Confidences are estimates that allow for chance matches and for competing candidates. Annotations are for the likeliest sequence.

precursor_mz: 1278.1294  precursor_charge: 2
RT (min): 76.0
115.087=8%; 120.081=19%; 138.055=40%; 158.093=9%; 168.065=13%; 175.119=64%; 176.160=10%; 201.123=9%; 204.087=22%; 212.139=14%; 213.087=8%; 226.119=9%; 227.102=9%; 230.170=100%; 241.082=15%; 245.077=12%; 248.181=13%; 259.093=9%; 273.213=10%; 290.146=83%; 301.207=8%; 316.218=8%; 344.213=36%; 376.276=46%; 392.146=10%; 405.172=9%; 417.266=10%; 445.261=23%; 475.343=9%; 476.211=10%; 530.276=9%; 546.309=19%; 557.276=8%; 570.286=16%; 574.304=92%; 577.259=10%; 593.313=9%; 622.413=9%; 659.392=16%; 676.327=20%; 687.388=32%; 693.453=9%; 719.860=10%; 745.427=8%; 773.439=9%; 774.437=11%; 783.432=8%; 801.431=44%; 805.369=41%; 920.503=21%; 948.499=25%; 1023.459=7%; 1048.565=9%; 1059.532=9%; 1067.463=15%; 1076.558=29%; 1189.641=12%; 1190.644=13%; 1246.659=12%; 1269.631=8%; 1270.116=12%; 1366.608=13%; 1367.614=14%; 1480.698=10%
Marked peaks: y1 +R 175.119, y2 +D 290.146, y3 +D 405.172, y4 +A 476.211, y5 +T 577.259, y6 +V 676.327, y7 +E 805.369, y9 +FD 1067.463, y12 +GIE 1366.608, b1 +(tmt)-N 344.213, b2 +T 445.261, b3 +E 574.304, b4 +I 687.388, b5 +N 801.431, b6 +F 948.499, b7 +Q 1076.558, b8 +L 1189.641, b9 +G 1246.659, y1-NH3 158.093, b3-NH3 557.276, b7-NH3 1059.532, a1 316.218, a2 417.266, a3 546.309, a4 659.392, a5 773.439, a6 920.503, a7 1048.565, int VT 201.123, int DE 245.077, int EFD 392.146, immonium F 120.081, whole tag 230.170, b8 isotope 1190.644, y12 isotope 1367.614
Possible peptides:
#1 (tmt)-NTEINFQLGIEFDEVTADDR (prob. 99%)
Modifications: a TMT 6/10/11-plex tag on the N-terminus
Molecular formula: C108[13C]4H172N27[15N]O40
Calculated monoisotopic mass: 2554.2390 Da
Explained intensity: 70%
Bonds covered: 17 of 19
Source protein: Fatty acid-binding protein, heart (Fabp3, P11404)
Species: Mus musculus
Neutral mass: 2554.244 Da

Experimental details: The sample was obtained from Mus musculus. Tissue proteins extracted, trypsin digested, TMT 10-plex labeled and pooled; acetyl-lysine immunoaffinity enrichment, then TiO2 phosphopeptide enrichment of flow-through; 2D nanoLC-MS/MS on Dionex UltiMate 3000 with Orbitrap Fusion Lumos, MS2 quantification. The sample: strain: C57BL/6J; material: quadriceps muscle; extract: TiO2 phosphopeptide enrichment (acetyl-lysine flow-through); sex: male; mixed groups: young, aged, aged + Corylin, pooled reference. The protease used was trypsin. Tandem mass spectra were obtained on Orbitrap Fusion Lumos.